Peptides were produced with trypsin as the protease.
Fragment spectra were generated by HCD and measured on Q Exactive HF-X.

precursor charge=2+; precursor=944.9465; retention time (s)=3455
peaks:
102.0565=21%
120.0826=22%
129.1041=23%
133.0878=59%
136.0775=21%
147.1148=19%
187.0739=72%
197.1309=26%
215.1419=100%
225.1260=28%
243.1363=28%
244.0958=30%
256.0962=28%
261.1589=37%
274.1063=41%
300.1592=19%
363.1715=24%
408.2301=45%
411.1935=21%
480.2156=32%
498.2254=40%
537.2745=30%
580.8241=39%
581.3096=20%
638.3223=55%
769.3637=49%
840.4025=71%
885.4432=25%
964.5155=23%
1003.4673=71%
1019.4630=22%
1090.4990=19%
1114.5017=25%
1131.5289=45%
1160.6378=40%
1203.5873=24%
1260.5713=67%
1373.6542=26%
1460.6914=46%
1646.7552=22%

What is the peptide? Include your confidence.
1) EIGESLEQYAMTEFNK [near certain]

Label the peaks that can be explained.
a1 at 102.0565, imm F at 120.0826, y1-H2O at 129.1041, imm Y at 136.0775, y1 at 147.1148, GE internal at 187.0739, a2 at 215.1419, b2-H2O at 225.1260, b2 at 243.1363, GES-H2O internal at 256.0962, y2 at 261.1589, GES internal at 274.1063, b3 at 300.1592, QYA internal at 363.1715, y3 at 408.2301, b4-H2O at 411.1935, b5-H2O at 498.2254, y4 at 537.2745, y5 at 638.3223, y6 at 769.3637, y7 at 840.4025, y8 at 1003.4673, y9-NH3 at 1114.5017, y9 at 1131.5289, y10 at 1260.5713, y11 at 1373.6542, y12 at 1460.6914, y14 at 1646.7552

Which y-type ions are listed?
y1, y2, y3, y4, y5, y6, y7, y8, y9, y10, y11, y12 and y14.

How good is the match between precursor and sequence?
With a calculated m/z of 944.9353, the error comes to +11.9 ppm.